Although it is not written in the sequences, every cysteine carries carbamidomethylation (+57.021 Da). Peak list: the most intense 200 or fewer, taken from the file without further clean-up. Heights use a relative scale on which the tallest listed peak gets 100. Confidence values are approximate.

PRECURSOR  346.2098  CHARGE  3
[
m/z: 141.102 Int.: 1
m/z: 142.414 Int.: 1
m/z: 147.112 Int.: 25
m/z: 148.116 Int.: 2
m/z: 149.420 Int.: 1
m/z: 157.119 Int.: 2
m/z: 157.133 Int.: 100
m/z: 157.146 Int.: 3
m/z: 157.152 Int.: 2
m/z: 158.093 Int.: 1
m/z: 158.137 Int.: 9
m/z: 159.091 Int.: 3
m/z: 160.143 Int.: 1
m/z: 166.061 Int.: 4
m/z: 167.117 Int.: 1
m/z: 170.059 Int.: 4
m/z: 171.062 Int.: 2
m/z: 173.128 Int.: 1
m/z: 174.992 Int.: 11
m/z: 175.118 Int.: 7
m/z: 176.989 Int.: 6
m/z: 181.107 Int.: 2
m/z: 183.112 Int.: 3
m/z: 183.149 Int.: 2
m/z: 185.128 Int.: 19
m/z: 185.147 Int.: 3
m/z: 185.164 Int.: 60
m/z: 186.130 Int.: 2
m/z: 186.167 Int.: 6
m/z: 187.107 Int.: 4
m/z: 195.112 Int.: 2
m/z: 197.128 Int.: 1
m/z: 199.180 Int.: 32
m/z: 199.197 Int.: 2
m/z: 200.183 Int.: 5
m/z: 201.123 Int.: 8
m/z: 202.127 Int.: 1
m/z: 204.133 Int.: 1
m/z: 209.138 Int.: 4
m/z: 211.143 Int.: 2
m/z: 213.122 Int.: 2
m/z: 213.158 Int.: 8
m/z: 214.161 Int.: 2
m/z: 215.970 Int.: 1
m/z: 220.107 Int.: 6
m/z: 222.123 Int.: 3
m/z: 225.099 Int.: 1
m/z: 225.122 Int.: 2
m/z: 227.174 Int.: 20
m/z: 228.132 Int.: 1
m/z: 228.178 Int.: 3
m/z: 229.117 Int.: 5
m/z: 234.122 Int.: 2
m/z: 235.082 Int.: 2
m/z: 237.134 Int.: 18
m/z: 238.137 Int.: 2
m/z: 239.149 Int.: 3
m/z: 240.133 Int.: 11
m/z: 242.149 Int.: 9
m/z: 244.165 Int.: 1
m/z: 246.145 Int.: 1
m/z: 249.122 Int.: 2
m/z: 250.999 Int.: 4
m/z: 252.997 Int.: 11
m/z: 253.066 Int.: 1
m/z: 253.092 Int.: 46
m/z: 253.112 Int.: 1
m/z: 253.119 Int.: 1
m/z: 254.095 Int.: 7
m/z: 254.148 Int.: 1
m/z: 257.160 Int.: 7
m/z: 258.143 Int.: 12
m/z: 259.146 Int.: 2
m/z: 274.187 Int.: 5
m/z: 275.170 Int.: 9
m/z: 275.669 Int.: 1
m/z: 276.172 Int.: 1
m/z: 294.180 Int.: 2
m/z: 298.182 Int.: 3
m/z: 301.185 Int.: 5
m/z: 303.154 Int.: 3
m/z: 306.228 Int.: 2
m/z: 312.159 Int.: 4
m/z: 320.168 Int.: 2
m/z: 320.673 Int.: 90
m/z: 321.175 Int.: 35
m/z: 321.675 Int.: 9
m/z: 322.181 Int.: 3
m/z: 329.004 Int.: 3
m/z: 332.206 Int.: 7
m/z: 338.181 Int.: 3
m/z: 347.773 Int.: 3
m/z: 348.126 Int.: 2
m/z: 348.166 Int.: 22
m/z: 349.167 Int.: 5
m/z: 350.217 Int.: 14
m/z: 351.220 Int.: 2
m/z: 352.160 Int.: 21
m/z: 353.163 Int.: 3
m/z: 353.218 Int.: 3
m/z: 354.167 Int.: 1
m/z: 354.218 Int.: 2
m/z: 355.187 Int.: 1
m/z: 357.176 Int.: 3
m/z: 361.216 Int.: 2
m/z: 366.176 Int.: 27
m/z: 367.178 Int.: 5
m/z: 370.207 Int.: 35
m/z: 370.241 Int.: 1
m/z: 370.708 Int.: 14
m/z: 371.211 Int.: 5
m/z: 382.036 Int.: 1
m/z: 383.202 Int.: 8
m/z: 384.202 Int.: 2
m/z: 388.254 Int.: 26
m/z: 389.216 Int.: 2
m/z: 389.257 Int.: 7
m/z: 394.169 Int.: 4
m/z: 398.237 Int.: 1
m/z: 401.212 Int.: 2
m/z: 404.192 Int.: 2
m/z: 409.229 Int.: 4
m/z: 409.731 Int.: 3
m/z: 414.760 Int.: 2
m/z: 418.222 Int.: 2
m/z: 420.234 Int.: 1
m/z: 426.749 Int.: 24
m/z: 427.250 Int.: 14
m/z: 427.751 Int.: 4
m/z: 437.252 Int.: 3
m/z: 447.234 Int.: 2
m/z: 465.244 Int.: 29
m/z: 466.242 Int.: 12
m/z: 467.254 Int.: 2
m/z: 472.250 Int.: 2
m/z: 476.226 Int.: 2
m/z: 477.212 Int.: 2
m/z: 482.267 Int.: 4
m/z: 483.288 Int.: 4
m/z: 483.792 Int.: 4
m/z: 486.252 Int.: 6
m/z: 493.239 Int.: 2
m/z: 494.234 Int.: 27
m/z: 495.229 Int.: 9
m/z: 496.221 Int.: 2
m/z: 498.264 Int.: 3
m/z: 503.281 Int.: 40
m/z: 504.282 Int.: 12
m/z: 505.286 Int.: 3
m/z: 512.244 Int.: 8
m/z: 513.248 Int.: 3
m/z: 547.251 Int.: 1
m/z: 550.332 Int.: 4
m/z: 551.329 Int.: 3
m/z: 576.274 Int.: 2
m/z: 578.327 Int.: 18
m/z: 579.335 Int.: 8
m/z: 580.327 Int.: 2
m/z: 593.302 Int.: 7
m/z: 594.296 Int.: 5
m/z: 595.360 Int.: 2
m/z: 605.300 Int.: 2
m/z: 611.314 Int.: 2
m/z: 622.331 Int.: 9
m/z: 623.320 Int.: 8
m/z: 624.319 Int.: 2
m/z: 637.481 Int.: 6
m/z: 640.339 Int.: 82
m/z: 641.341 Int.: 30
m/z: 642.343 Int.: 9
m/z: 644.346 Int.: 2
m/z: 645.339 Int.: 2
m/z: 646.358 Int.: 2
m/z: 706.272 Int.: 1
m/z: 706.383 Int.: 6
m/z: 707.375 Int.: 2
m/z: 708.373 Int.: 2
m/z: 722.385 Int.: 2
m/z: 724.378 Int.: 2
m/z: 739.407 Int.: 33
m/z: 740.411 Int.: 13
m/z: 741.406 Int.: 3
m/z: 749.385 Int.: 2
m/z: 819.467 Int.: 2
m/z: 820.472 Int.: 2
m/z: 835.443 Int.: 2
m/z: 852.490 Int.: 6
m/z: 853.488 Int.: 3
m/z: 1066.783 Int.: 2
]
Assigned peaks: y_1 (147.112); y_2 (275.170); y_3 (388.254); y_4 (503.281); y_5 (640.339); y_5 2+ (320.673); y_6 (739.407); y_6 2+ (370.207); y_7 (852.490); y_7 2+ (426.749); y_8 2+ (483.288); b_2 (185.128); y_2-H2O (257.160); y_2-NH3 (258.143); y_3-H2O (370.241); y_4-NH3 (486.252); y_5-H2O (622.331); y_5-NH3 2+ (312.159); y_6-NH3 (722.385); b_2-H2O (167.117); a_2 (157.133); int(LV-CO) (185.164); int(LL-CO) (199.180); int(DL-CO) (201.123); int(VH-CO) (209.138); int(LV) (213.158); int(HD-CO) (225.099); int(LL) (227.174); int(DL) (229.117); int(VH) (237.134); int(LQ) (242.149); int(HD) (253.092); int(LVH) (350.217); int(VHD) (352.160); int(DLQ) (357.176); int(HDL) (366.176); int(LVHD) (465.244); int(HDLQ) (494.234); y_1 M+1 (148.116); b_2 M+1 (186.130); int(LV-CO) M+1 (186.167); int(LL-CO) M+1 (200.183); int(DL-CO) M+1 (202.127); int(LV) M+1 (214.161); int(LL) M+1 (228.178); int(VH) M+1 (238.137); int(HD) M+1 (254.095); y_2-NH3 M+1 (259.146); y_2 M+1 (276.172); y_5 2+ M+1 (321.175); y_5 2+ M+2 (321.675); int(LVH) M+1 (351.220); int(VHD) M+1 (353.163); int(VHD) M+2 (354.167); int(HDL) M+1 (367.178); y_6 2+ M+1 (370.708); y_6 2+ M+2 (371.211); y_3 M+1 (389.257); y_7 2+ M+1 (427.250); y_7 2+ M+2 (427.751); y_8 2+ M+1 (483.792); y_4 M+1 (504.282); y_4 M+2 (505.286); y_5 M+1 (641.341); y_5 M+2 (642.343); y_6 M+1 (740.411); y_7 M+1 (853.488)
Leading candidate: ALLVHDLQK
Match confidence: confident, 99%
Chemical formula: C47H81N13O13; Share of listed intensity explained: 73%; Bonds covered: 8 of 8; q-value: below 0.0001; Neutral mass: 1035.608 Da

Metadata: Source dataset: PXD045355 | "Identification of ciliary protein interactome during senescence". The sample was sourced from Homo sapiens. Sample details: strain: RPTEC/TERT1; material: renal proximal tubular epithelial cells; genotype: APEX2 only; extract: streptavidin enrichment of biotinylated proteins. Proteins were subjected to digestion with trypsin. Acquisition was done on Q Exactive.